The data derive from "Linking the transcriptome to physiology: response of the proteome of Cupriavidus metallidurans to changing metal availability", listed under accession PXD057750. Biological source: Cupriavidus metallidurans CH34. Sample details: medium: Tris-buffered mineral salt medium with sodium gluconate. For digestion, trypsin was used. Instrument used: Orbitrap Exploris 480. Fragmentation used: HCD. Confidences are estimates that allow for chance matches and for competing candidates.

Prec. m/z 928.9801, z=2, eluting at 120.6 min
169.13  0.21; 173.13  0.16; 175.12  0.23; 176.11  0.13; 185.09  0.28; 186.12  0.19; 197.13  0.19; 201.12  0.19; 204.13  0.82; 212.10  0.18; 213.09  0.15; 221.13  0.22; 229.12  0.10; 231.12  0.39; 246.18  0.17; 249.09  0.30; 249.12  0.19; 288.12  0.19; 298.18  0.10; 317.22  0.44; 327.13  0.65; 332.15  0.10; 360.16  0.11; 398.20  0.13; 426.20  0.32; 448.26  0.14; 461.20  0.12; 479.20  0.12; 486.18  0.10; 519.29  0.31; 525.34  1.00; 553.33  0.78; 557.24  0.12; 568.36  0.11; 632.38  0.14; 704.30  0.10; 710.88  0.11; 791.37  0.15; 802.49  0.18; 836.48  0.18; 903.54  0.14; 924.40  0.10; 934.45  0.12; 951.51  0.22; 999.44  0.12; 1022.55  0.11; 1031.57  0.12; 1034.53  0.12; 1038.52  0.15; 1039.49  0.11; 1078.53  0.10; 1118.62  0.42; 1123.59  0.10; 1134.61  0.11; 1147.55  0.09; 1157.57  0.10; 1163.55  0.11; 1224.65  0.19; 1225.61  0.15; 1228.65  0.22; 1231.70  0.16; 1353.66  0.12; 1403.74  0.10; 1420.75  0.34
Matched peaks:
- y2-H2O, 186.12
- y2, 204.13
- a2, 221.13
- b2-H2O, 231.12
- b2, 249.12
- y3, 317.22
- b3-H2O, 360.16
- y4, 448.26
- b4-H2O, 461.20
- y5, 519.29
- y6, 632.38
- y8, 802.49
- y9, 903.54
- y10, 1031.57
- y11, 1118.62
- y12, 1231.70
Best candidate: FTETM[+15.9949]LSQTGLIAMIGK
Certainty: very strong
Runners-up: -
Elemental formula: C81H137N19O26S2 | Matched intensity: 31% | Backbone bonds with an ion: 11 of 16 | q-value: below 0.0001 | Taxon: Cupriavidus metallidurans | Residues the ladder does not order: F1-T2, E3-M5, G10-L11, G16-K17